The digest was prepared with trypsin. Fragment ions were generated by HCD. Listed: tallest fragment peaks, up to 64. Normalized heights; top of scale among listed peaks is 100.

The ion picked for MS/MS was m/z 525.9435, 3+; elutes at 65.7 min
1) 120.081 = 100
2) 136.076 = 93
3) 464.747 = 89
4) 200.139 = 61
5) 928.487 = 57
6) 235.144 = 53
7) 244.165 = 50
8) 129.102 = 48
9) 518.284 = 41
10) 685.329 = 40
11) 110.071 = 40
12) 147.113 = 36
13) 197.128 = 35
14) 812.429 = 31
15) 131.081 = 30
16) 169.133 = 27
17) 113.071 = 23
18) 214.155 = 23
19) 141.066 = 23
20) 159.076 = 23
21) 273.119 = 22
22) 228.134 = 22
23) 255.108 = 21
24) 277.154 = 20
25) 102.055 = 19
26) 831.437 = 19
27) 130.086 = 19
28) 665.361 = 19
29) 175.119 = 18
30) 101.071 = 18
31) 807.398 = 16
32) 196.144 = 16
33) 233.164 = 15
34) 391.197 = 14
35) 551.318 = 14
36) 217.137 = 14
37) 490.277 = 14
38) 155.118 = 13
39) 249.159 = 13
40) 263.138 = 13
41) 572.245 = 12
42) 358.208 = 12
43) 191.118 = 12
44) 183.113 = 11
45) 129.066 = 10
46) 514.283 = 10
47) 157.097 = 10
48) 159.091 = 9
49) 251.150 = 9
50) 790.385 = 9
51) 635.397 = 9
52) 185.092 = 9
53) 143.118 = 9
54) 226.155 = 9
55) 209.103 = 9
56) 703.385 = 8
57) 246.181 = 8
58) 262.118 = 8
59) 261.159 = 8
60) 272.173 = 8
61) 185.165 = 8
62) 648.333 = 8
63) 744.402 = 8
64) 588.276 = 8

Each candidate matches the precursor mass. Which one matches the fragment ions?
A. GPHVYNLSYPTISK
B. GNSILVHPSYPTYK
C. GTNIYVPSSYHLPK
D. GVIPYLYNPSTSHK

C; GTNIYVPSSYHLPK. Matched b and y ion counts: 2 for A, 1 for B, 10 for C and 2 for D.

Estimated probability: 0.99
Fragment ions:
- y1, 147.113
- y2, 244.165
- y6, 744.402
- y7, 831.437
- y8, 928.487
- y8^2, 464.747
- y9^2, 514.283
- b2, 159.076
- b3, 273.119
- b6, 648.333
- y1-H2O, 129.102
- y1-NH3, 130.086
- y2-H2O, 226.155
- b2-H2O, 141.066
- b3-H2O, 255.108
- a2, 131.081
- int NIY, 391.197
- int PSSYH, 572.245
- int PSSYHL, 685.329
- imm H, 110.071
- imm Y, 136.076